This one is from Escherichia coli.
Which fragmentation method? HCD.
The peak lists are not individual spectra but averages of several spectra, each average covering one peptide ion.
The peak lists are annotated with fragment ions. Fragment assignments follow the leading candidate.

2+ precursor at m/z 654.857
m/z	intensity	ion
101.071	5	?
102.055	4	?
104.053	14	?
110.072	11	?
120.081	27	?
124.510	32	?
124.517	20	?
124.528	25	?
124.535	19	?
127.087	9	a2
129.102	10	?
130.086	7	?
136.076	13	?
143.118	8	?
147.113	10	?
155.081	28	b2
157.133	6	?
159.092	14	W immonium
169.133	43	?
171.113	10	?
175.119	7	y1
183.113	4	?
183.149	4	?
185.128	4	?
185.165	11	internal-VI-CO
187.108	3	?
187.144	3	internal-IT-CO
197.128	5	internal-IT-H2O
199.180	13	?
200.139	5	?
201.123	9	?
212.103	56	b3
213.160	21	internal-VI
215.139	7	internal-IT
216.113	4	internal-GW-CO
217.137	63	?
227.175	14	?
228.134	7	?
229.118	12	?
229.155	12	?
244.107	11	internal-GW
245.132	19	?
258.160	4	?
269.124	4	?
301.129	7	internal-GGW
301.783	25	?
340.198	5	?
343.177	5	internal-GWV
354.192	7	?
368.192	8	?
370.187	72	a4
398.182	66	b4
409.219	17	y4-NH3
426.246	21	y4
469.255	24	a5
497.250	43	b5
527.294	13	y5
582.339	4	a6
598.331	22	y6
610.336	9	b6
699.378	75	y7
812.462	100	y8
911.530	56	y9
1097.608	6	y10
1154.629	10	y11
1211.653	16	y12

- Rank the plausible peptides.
  * PGGWVITATPGPR	0.99